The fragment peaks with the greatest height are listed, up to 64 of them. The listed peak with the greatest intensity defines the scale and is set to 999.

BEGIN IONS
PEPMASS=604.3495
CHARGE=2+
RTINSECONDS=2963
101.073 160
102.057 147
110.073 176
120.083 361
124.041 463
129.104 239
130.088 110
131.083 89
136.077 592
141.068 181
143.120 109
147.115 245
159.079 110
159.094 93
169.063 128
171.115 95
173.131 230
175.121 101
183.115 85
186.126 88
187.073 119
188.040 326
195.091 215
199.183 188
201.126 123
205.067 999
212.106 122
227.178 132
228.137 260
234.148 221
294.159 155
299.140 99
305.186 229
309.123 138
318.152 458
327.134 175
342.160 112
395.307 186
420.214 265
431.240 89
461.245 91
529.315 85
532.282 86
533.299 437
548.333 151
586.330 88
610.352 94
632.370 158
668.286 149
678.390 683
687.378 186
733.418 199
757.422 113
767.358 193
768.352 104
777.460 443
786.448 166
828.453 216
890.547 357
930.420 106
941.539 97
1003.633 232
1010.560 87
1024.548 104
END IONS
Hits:
#1 GM(+15.99)IIVPSYLAK [99%]
Elemental formula: C56H94N12O15S; Monoisotopic mass: 1206.6682 Da; Stretches of unproven order: G1-M2, P6-A10
Fragment annotation:
205.067	b2
678.390	y6
136.077	Y immonium
318.152	b3
777.460	y7
890.547	y8
147.115	y1
129.104	y1-H2O
1003.633	y9
141.068	b2-CH4SO
201.126	y2-NH3
130.088	y1-NH3
461.245	int PSYL
431.240	b4
532.282	int PSYLA
Probable second peptide in the scan: INVNTEAQLAFHQAVR [z=3] - y1 175.121, b2 228.137, y5 610.352, y6 757.422, y7 828.453, y8 941.539

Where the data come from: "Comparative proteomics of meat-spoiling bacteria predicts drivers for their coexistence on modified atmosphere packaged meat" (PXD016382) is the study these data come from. The protease here was trypsin. Recorded with HCD fragmentation (instrument: Q Exactive HF-X).